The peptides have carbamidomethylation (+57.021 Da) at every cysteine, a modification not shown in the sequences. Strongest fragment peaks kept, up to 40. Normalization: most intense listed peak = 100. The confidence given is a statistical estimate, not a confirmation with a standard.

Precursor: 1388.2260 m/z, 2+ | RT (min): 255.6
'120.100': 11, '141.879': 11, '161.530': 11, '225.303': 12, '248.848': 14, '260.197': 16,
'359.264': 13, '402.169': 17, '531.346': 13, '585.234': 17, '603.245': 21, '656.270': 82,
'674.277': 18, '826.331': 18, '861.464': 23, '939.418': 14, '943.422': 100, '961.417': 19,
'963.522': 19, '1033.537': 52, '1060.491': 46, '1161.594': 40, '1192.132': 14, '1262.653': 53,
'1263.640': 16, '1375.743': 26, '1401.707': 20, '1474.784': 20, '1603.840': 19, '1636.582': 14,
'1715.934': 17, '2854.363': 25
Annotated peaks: 260.197 is y2 | 359.264 is y3 | 402.169 is b3 | 531.346 is y5 | 585.234 is b5-18 | 603.245 is b5 | 656.270 is b6-18 | 674.277 is b6 | 861.464 is y8 | 943.422 is b9-18 | 961.417 is b9 | 1033.537 is y10 | 1060.491 is b10 | 1161.594 is y11 | 1262.653 is y12 | 1375.743 is y13 | 1474.784 is y14 | 1715.934 is y16
Shortlist:
  [Acetyl]-MDLNSASTVVLQVLTQATSQDTAVLK (confidence 99%)
PTMs: acetylation on the N-terminus | Calculated monoisotopic mass: 2774.4372 Da | Mass error: +0.1 ppm | Explained intensity: 73% | Species: Homo sapiens | Residues whose order the peaks leave open: M1-L3, N4-S5, S7-V9, L11-Q12, A17-T18, S19-D21, T22-A23, L25-K26

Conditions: Species of origin: Homo sapiens. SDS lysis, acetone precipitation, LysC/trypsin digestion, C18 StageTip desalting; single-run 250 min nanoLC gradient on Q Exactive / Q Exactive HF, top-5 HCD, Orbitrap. The sample: material: cell line; strain: A2780. Protease used: trypsin. Ions fragmented via HCD.